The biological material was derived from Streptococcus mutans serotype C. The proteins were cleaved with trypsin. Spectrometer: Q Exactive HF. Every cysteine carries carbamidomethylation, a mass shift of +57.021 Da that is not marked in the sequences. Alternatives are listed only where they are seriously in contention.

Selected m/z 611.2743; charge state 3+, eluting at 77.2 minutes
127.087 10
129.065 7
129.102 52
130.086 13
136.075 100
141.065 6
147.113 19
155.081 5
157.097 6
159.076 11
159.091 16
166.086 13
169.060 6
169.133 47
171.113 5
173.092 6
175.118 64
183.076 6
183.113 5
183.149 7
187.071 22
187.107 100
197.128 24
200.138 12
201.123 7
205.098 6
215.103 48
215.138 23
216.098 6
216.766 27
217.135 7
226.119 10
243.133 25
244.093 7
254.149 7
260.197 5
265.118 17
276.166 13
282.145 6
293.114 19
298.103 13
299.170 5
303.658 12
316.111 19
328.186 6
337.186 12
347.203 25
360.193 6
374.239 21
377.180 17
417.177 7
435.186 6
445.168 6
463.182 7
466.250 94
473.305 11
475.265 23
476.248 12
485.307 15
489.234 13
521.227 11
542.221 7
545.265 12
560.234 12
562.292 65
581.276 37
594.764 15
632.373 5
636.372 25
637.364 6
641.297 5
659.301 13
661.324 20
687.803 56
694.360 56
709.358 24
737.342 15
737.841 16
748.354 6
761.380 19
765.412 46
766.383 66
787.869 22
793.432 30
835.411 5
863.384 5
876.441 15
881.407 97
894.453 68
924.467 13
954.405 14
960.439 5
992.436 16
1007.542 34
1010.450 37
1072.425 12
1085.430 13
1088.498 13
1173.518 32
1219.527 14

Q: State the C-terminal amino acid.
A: Arginine [R].

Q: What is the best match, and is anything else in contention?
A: EADFPVYEN(deam)GFSQATR 0.99

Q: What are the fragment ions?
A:
136.075,immonium Y
173.092,a(2)
175.118,y(1)
183.076,b(2)-H2O
276.166,y(2)
298.103,b(3)-H2O
316.111,b(3)
347.203,y(3)
360.193,internal PVY
435.186,a(4)
445.168,b(4)-H2O
463.182,b(4)
475.265,y(4)
489.234,internal PVYE
542.221,b(5)-H2O
545.265,y(5)-NH3
560.234,b(5)
562.292,y(5)
641.297,b(6)-H2O
659.301,b(6)
709.358,y(6)
766.383,y(7)
881.407,y(8)
992.436,y(9)-H2O
1010.450,y(9)
1173.518,y(10)

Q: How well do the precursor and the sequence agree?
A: Taking 611.2760 as the calculated m/z, the error equals -2.7 ppm.

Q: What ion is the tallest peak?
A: The signal at m/z 136.075 is annotated immonium Y: the immonium ion of tyrosine.

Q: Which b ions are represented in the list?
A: b3, b4, b5 and b6.

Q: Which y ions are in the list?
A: y1, y2, y3, y4, y5, y6, y7, y8, y9 and y10.